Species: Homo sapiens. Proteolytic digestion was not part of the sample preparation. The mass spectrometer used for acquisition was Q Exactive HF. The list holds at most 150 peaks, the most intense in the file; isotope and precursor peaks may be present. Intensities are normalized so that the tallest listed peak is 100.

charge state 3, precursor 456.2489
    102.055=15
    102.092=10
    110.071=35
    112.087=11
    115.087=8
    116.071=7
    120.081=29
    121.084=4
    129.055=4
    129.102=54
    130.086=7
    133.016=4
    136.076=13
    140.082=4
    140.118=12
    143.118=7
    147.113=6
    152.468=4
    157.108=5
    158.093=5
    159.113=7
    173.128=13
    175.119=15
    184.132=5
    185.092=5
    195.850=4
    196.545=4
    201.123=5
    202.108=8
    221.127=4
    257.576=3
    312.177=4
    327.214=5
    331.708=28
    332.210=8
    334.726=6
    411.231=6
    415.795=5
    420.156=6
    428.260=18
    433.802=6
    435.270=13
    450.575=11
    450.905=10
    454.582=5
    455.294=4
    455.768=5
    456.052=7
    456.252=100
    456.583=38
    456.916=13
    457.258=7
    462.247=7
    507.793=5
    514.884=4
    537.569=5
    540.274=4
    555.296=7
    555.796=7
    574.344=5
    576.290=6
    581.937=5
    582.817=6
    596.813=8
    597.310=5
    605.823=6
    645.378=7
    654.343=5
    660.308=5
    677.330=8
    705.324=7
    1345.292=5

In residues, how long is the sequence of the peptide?
It contains 11 residues.

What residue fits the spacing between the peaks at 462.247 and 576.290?
The match is asparagine (N): gap 114.043, residue mass 114.043.

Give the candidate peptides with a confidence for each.
RTFGNEARFIR
How sure: 99%

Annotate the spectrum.
102.06	E immonium
112.09	R-NH3 immonium
120.08	F immonium
121.08	F immonium 13C
157.11	y1-H2O
158.09	y1-NH3
175.12	y1
331.71	y5^2+
332.21	y5^2+ 13C
435.27	y3
450.58	parent-NH3^3+
450.91	parent-NH3^3+ 13C
456.25	parent^3+
456.58	parent^3+ 13C
456.92	parent^3+ 13C2
462.25	b4
540.27	b9^2+
555.30	y9^2+
555.80	y9^2+ 13C
574.34	y4-NH3
576.29	b5
596.81	b10^2+
597.31	b10^2+ 13C
605.82	y10^2+
645.38	y5-NH3
705.32	b6

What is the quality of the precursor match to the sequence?
With a calculated m/z of 456.2495, the error comes to -1.2 ppm.

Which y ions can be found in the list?
y1, y3, y5, y9 and y10.

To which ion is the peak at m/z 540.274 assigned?
m/z 540.274 is labelled b9^2+, which refers to the first 9 residues (RTFGNEARF), charge 2+.

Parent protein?
Inactive histone-lysine N-methyltransferase 2E (KMT2E, Q8IZD2), residues 398 to 408.